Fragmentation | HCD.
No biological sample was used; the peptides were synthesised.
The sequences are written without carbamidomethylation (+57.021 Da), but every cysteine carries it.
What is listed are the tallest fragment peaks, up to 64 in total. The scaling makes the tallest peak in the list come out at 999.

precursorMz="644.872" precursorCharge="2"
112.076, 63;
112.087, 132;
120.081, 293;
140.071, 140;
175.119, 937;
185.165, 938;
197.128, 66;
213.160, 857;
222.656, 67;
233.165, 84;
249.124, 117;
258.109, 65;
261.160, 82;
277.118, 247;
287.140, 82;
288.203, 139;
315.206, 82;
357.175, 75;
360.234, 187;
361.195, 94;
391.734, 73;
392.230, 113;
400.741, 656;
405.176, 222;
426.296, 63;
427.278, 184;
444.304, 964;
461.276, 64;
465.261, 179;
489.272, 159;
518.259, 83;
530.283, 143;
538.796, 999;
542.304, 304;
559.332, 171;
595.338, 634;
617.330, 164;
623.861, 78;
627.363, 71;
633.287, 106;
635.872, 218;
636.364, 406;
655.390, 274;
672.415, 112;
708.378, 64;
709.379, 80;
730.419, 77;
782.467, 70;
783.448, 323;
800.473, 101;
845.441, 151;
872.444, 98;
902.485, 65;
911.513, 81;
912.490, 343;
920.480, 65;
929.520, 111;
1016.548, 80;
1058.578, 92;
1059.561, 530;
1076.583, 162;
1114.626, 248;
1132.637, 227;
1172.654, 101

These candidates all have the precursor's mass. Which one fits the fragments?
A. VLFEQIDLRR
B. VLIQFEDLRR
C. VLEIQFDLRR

A, i.e. VLFEQIDLRR. Ion matches (b and y): 17 for A, 10 for B and 10 for C.

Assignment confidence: near certain
Peak assignments: y1 +R (175.119); y3 +LR (444.304); y4 +D (559.332); y5 +I (672.415); y6 +Q (800.473); y6 2+ (400.741); y7 +E (929.520); y7 2+ (465.261); y8 +F (1076.583); y8 2+ (538.796); y9 2+ +L (595.338); b2 +VL (213.160); b4 +FE (489.272); b5 +Q (617.330); b6 +I (730.419); b7 +D (845.441); b9 +LR (1114.626); y3-H2O (426.296); y3-NH3 (427.278); y4-NH3 (542.304); y5-NH3 (655.390); y6-H2O (782.467); y6-NH3 (783.448); y6-H2O 2+ (391.734); y6-NH3 2+ (392.230); y7-H2O (911.513); y7-NH3 (912.490); y8-H2O (1058.578); y8-NH3 (1059.561); y8-NH3 2+ (530.283); a2 (185.165); a4 (461.276); precursor-H2O 2+ (635.872); precursor-NH3 2+ (636.364); int LF-CO (233.165); int FE-CO (249.124); int EQ (258.109); int LF (261.160); int FE (277.118); int QID (357.175); int FEQ (405.176); int LFEQ (518.259); imm(R-NH3) (112.087); imm(F) (120.081)